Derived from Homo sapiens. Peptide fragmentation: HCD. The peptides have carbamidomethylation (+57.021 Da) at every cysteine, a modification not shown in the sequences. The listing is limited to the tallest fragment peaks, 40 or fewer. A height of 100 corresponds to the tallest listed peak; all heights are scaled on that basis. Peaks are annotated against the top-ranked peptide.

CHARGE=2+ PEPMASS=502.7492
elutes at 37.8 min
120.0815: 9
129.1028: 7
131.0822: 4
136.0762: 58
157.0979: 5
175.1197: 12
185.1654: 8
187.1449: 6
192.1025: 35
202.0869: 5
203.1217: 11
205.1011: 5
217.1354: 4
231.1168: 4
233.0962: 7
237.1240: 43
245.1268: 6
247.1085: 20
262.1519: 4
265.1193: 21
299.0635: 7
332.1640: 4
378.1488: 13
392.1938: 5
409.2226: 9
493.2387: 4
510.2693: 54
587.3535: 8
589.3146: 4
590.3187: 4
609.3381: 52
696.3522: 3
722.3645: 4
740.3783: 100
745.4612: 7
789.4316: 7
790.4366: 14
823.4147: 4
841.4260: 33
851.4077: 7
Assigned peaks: 175.1197 is y1+ +R; 262.1519 is y2+ +S; 409.2226 is y3+ +F; 510.2693 is y4+ +T; 609.3381 is y5+ +V; 740.3783 is y6+ +M; 841.4260 is y7+ +T; 265.1193 is b2+ +YT; 245.1268 is y2-NH3+; 392.1938 is y3-NH3+; 493.2387 is y4-NH3+; 722.3645 is y6-H2O+; 823.4147 is y7-H2O+; 247.1085 is b2-H2O+; 378.1488 is b3-H2O+; 237.1240 is a2+; 203.1217 is int. MV-CO; 205.1011 is int. TM-CO; 231.1168 is int. MV; 233.0962 is int. TM; 332.1640 is int. TMV; 120.0815 is imm. F; 136.0762 is imm. Y
Best match: YTMVTFSR 0.99
Chemical formula: C45H69N11O13S
Mass error: +4.1 ppm
Share of listed intensity explained: 78%
Cleavages seen: 7 of 7
Observed mass: 1003.484 Da
Stretches of unproven order: none